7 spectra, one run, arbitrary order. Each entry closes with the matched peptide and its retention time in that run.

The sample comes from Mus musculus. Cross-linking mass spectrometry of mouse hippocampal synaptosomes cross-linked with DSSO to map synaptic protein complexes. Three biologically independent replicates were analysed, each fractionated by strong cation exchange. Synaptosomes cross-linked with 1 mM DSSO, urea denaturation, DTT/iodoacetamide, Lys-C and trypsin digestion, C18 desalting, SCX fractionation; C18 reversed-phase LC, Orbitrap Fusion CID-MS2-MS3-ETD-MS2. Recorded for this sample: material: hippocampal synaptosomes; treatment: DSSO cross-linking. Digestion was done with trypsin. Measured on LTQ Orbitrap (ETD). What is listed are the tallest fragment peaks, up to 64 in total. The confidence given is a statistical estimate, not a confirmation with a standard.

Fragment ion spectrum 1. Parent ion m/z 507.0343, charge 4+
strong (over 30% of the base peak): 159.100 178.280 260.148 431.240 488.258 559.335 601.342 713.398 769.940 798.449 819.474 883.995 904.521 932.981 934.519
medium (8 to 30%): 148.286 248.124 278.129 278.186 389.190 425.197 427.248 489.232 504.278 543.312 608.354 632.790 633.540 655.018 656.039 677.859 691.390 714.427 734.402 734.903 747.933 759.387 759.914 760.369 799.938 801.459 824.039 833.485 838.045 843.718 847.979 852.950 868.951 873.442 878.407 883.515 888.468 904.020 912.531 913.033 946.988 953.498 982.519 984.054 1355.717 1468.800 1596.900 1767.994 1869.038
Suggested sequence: IYHKLDPPPFSLIVETR - 0.99
Marked peaks: z1 159.100, z2 260.148, z3 389.190, c3 431.240, z4 488.258, y4 504.278, c4 559.335, z5 601.342, z12 2+ 677.859, c12 2+ 713.398, z6 714.427, z13 2+ 734.402, z13 2+ M+1 734.903, c13 2+ 769.940, z14 2+ 798.449, z7 801.459, c14 2+ 819.474, c15 2+ 883.995, c16 2+ 934.519, z12+H 1355.717, z13+H 1468.800, z14+H 1596.900
Recorded at 118.4 min

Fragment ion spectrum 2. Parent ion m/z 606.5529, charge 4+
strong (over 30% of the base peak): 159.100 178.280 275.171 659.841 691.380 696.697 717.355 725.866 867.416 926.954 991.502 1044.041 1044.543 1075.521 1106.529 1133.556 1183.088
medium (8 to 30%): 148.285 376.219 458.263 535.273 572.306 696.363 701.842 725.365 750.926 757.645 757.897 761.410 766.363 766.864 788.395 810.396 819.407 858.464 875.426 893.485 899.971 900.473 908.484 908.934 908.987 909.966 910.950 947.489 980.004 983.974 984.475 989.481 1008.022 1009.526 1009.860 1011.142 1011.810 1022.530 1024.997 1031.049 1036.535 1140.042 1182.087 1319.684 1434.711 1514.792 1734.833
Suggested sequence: KETAMINWDQPAEAIHNWIR - 0.99
Marked peaks: z1 159.100, c2 275.171, c3 376.219, z3 458.263, z4 572.306, z11 2+ 659.841, c6 691.380, c12 2+ 701.842, z12 2+ 717.355, c13 2+ 766.363, c13 2+ M+1 766.864, z13 2+ 810.396, z14 2+ 867.416, z7 893.485, c16 2+ 926.954, c17 2+ 983.974, c17 2+ M+1 984.475, z16 2+ 989.481, c8 991.502, z8 1022.530, z17 2+ 1024.997, z18 2+ 1075.521, c9 1106.529, c19 2+ 1133.556, z19 2+ 1140.042, z11+H 1319.684, z12+H 1434.711, z14+H 1734.833
Recorded at 137.9 min

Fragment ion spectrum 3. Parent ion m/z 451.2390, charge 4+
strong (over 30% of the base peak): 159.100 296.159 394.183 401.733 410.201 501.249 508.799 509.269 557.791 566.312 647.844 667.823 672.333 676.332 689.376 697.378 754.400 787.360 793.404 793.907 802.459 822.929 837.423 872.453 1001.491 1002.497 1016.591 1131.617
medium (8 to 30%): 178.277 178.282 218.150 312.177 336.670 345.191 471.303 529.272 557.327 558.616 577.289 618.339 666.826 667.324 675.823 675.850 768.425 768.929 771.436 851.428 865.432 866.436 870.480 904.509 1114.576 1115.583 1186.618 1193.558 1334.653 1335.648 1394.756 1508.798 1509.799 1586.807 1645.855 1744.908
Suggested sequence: ISRPM[+15.9949]ALTIDYVNHR - 0.99
Marked peaks: z1 159.100, c2 218.150, z2 296.159, y2 312.177, z5 2+ 336.670, c6 2+ 345.191, z6 2+ 394.183, c7 2+ 401.733, z3 410.201, c4 471.303, z8 2+ 501.249, c9 2+ 508.799, z4 509.269, z13 3+ 529.272, z9 2+ 557.791, c10 2+ 566.312, c5 618.339, c11 2+ 647.844, z11 2+ 666.826, z11 2+ M+1 667.324, z5 672.333, c6 689.376, c12 2+ 697.378, c13 2+ 754.400, z6 787.360, z13 2+ 793.404, z13 2+ M+1 793.907, c7 802.459, c14 2+ 822.929, z8 1001.491, z8+H 1002.497, c9 1016.591, z9 1114.576, z9+H 1115.583, c10 1131.617, z10+H 1186.618, z13+H 1586.807
Recorded at 70.1 min

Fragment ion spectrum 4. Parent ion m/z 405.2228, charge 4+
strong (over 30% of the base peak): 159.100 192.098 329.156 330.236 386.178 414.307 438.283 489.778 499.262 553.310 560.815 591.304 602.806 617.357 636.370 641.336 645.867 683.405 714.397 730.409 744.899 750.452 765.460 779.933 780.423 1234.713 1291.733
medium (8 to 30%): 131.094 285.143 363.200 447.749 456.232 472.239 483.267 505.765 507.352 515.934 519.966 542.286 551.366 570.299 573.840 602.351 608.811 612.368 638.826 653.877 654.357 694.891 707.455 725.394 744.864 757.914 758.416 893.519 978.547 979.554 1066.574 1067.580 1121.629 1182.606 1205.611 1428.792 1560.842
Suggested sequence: SSHGLAARPATDLPPK - 0.99
Marked peaks: z1 131.094, c2 192.098, c3 329.156, z7 2+ 363.200, c4 386.178, z4 438.283, c9 2+ 447.749, c10 2+ 483.267, z9 2+ 489.778, c5 499.262, z5 553.310, z11 2+ 560.815, c6 570.299, c12 2+ 591.304, z12 2+ 617.357, c7 641.336, z13 2+ 645.867, z6 654.357, z14 2+ 714.397, z7 725.394, c15 2+ 744.899, z15 2+ 757.914, z15 2+ M+1 758.416, z9 978.547, z9+H 979.554, c11 1066.574, c11 M+1 1067.580, z11+H 1121.629, z12+H 1234.713, z13+H 1291.733, z14+H 1428.792
Recorded at 45.9 min

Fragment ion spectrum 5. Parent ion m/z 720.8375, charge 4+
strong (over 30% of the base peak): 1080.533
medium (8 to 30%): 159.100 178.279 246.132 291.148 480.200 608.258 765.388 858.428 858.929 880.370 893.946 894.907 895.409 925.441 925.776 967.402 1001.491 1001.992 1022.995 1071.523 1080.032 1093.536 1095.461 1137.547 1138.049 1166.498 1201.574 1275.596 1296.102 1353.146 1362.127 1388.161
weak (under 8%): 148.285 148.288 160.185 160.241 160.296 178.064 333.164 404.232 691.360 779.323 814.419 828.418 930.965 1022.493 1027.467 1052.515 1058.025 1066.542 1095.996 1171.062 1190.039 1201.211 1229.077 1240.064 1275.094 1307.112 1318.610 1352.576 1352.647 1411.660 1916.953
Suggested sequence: C[+57.0215]ILTWHHQEPLPWAQSTGNQM[+15.9949]SSR - 0.99
Marked peaks: z1 159.100, c1 178.064, z2 246.132, c2 291.148, z3 333.164, c3 404.232, z4 480.200, z5 608.258, c5 691.360, c12 2+ 765.388, z7 779.323, c6 828.418, c13 2+ 858.428, c13 2+ M+1 858.929, z8 880.370, c14 2+ 893.946, z16 2+ 894.907, z16 2+ M+1 895.409, z9 967.402, c16 2+ 1001.491, c16 2+ M+1 1001.992, z18 2+ 1027.467, c18 2+ 1080.533, c8 1093.536, z10 1095.461, z19 2+ 1095.996, c19 2+ 1137.547, c19 2+ M+1 1138.049, z11 1166.498, c20 2+ 1201.574, c21 2+ 1275.094, c21 2+ M+1 1275.596, z22 2+ 1296.102, c22 2+ 1318.610, z12 1352.576, z23 2+ 1352.647, z23 2+ M+1 1353.146, c23 2+ 1362.127
Recorded at 98.9 min

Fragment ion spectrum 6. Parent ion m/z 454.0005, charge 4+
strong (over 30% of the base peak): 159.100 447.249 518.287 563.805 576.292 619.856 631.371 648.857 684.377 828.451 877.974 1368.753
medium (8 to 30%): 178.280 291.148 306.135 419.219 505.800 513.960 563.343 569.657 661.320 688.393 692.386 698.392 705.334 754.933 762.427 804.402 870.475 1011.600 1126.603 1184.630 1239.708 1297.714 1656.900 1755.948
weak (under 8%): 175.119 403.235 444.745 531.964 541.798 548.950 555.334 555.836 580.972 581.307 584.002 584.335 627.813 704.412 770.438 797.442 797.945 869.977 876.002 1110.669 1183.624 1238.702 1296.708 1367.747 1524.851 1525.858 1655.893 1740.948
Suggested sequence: IC[+57.0215]REEVKPPGIVIM[+15.9949]R - 0.99
Marked peaks: z1 159.100, y1 175.119, c2 291.148, z2 306.135, z3 419.219, c3 447.249, z9 2+ 505.800, z4 518.287, z10 2+ 555.334, z10 2+ M+1 555.836, c9 2+ 563.805, c4 576.292, z11 2+ 619.856, z5 631.371, c11 2+ 648.857, z12 2+ 684.377, z6 688.393, c12 2+ 698.392, y6 704.412, c5 705.334, c13 2+ 754.933, z13 2+ 762.427, c6 804.402, c14 2+ 828.451, z9+H 1011.600, z10+H 1110.669, c9 1126.603, c10 1183.624, z11 1238.702, z11+H 1239.708, c11 1296.708, z12 1367.747, z12+H 1368.753, z13+H 1524.851, z13+H M+1 1525.858, c14 1655.893, c14 M+1 1656.900
Recorded at 67.0 min

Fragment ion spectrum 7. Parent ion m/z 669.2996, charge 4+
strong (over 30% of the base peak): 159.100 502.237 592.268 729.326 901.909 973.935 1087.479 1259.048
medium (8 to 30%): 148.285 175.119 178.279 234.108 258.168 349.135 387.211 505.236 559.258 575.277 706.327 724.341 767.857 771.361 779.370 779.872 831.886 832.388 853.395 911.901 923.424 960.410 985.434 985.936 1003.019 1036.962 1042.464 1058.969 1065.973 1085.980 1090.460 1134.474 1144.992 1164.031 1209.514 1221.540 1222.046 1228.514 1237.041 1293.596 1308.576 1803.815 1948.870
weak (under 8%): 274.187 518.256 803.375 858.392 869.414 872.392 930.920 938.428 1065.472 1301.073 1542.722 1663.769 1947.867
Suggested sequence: ESDRSHSGSSSSLLSAGC[+57.0215]FFGDEVR - 0.99
Marked peaks: z1 159.100, y1 175.119, c2 234.108, z2 258.168, y2 274.187, c3 349.135, z3 387.211, z4 502.237, c4 505.236, y4 518.256, z5 559.258, y5 575.277, c5 592.268, z6 706.327, c14 2+ 724.341, c6 729.326, c15 2+ 767.857, z14 2+ 771.361, c16 2+ 803.375, c17 2+ 831.886, c17 2+ M+1 832.388, z7 853.395, z16 2+ 858.392, y7 869.414, z17 2+ 901.909, c18 2+ 911.901, c9 960.410, z19 2+ 973.935, c19 2+ 985.434, c19 2+ M+1 985.936, z20 2+ 1042.464, c20 2+ 1058.969, z21 2+ 1085.980, c21 2+ 1087.479, c11 1134.474, c22 2+ 1144.992, z22 2+ 1164.031, c23 2+ 1209.514, z23 2+ 1221.540, z23 2+ M+1 1222.046, z11 1228.514, c24 2+ 1259.048, z14+H 1542.722, z17+H 1803.815, z19+H 1947.867, z19+H M+1 1948.870
Recorded at 106.3 min